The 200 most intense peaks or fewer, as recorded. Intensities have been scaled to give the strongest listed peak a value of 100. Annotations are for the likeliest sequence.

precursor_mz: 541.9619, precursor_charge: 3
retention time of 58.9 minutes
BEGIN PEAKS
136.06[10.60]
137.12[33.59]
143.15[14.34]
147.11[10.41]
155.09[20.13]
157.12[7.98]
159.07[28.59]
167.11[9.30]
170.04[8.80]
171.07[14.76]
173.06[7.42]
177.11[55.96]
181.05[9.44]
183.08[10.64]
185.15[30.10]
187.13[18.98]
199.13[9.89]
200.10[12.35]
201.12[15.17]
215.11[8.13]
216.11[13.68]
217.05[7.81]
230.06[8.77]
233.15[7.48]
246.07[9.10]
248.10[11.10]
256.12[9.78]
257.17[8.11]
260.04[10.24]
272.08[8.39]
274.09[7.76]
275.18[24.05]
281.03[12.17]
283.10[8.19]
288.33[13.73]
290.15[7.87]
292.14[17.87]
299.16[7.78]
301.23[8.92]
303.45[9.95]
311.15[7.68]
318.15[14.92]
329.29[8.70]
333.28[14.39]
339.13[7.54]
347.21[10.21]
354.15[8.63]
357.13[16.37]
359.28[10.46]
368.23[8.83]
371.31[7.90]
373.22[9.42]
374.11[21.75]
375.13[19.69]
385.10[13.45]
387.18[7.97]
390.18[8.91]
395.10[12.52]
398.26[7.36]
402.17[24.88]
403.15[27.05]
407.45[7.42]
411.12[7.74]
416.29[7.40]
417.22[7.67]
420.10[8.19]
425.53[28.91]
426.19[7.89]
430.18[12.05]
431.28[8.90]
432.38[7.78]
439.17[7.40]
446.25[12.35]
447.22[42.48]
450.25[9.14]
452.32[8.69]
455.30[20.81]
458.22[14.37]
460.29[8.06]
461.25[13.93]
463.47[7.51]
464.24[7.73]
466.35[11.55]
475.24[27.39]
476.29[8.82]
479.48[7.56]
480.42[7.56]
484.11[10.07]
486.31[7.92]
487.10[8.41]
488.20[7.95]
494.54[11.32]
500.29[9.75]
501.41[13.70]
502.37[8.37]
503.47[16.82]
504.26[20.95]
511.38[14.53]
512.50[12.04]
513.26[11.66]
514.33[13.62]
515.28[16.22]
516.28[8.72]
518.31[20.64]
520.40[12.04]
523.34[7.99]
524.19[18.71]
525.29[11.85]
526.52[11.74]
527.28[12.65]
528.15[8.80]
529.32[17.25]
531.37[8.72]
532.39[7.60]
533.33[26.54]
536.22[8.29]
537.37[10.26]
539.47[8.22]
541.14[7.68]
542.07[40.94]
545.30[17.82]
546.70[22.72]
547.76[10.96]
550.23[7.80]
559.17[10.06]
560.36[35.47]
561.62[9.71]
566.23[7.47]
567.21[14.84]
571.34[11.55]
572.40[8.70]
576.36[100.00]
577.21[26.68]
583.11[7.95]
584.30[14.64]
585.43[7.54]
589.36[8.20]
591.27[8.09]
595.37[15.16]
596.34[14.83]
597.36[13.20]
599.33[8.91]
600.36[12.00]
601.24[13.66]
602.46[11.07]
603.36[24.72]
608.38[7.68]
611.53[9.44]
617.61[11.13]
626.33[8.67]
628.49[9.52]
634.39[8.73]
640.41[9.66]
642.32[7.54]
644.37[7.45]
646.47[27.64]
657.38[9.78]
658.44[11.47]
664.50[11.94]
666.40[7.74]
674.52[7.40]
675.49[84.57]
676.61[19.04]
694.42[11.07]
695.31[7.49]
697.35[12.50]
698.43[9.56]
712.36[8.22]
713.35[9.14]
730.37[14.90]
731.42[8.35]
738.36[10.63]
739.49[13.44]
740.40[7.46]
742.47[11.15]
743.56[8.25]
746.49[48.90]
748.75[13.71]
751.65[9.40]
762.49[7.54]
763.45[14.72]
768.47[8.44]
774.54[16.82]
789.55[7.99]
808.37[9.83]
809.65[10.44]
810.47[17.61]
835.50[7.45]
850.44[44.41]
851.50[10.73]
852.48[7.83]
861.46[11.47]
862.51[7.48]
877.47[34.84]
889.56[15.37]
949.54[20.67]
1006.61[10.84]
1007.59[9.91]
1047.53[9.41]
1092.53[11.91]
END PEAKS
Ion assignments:
147.11: y1
374.11: y3
576.36: y5
675.49: y6
774.54: y7
889.56: y8
646.47: y12++
333.28: b2
390.18: b3
634.39: b5
850.44: b7
949.54: b8
739.49: b13++
560.36: y10-H2O++
177.11: a1
475.24: y4 or b8++
577.21: y5 isotope
676.61: y6 isotope
851.50: b7 isotope
Best hit: (cam)-FKGPFTDVVTTNLK (60%) or FKGPFTD(cam)VVTTNLK (10%) or FK(cam)GPFTDVVTTNLK (5%)
The fragments leave the site open.

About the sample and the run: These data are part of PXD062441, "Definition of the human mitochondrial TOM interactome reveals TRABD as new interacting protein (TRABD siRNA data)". Taxon: Homo sapiens. Recorded for this sample: strain: HEK293 Flp-In T-REx; material: whole cell lysate; medium: SILAC DMEM high glucose with 10% dialyzed FBS; time: 72 h after siRNA transfection; silac mix: TRABD siRNA versus non-targeting siRNA. The proteins had been digested by trypsin. Acquired on Orbitrap Ascend with HCD. MS2 resolution: low (0.5 m/z tolerance).